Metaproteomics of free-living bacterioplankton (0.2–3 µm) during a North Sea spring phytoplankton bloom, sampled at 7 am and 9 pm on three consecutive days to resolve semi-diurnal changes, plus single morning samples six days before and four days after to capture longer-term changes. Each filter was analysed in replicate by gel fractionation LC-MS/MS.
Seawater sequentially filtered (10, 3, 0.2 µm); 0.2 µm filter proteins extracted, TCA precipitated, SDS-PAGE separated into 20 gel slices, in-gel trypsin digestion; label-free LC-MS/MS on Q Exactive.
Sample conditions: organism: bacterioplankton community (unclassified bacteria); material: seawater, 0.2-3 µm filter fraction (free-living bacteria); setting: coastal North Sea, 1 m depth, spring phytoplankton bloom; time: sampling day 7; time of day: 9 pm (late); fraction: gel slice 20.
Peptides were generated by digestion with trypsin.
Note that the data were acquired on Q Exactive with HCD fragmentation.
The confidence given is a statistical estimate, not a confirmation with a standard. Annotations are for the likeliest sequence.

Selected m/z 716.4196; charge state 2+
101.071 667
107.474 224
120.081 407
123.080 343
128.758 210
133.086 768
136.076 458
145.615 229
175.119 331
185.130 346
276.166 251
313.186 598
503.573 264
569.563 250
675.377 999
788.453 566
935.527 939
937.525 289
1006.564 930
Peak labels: y1 (175.119), y2 (276.166), y6 (675.377), y7 (788.453), y8 (935.527), y9 (1006.564), b2 (185.130), b3 (313.186), imm. Q (101.071), imm. F (120.081)
Peptide: IAQLAFLGQITTR
Confidence: confident
Modifications: none; Theoretical neutral mass: 1430.8245 Da; Share of listed intensity explained: 67%; Precursor neutral mass: 1430.825 Da